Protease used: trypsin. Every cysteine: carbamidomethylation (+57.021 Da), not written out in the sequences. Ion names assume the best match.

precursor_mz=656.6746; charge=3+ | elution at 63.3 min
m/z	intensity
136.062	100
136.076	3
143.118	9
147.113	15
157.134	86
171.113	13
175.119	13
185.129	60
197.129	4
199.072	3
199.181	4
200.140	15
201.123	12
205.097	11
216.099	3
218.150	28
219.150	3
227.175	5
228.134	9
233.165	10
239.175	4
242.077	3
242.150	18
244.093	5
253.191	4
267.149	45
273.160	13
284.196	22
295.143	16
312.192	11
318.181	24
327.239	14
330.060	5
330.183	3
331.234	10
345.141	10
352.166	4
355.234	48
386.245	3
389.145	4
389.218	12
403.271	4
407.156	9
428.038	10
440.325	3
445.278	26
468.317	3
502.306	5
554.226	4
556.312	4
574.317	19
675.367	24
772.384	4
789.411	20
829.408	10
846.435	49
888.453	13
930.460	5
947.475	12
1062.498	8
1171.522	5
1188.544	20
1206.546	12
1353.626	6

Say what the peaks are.
147.11  y_1 +K
218.15  y_2 +A
331.23  y_3 +I
445.28  y_4 +N
574.32  y_5 +E
675.37  y_6 +T
789.41  y_7 +N
846.44  y_8 +G
947.48  y_9 +T
1062.50  y_10 +D
1206.55  y_12 +GS
1353.63  y_13 +F
185.13  b_2 +AI
355.23  b_4 +IG
468.32  b_5 +I
200.14  y_2-H2O
201.12  y_2-NH3
556.31  y_5-H2O
772.38  y_7-NH3
829.41  y_8-NH3
930.46  y_9-NH3
1188.54  y_12-H2O
157.13  a_2
327.24  a_4
440.33  a_5
143.12  internal-IG-CO
171.11  internal-IG
199.18  internal-II-CO
205.10  internal-FG
216.10  internal-NT
227.18  internal-II
228.13  internal-NI
244.09  internal-EN
267.15  internal-FF-CO
284.20  internal-IIG
295.14  internal-FF
318.18  internal-GIF
345.14  internal-NTE
352.17  internal-FFG
407.16  internal-FGSD

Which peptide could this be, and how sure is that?
- AIIGIFFGSDTGNTENIAK: 98%

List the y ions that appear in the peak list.
y1, y2, y3, y4, y5, y6, y7, y8, y9, y10, y12 and y13.

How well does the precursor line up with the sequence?
The theoretical value, m/z 656.6739, yields a relative error of +1.0 ppm.

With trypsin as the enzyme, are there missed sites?
No.

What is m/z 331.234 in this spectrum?
mz=331.234; ion=y_3; description=the last 3 residues (IAK), charge 1+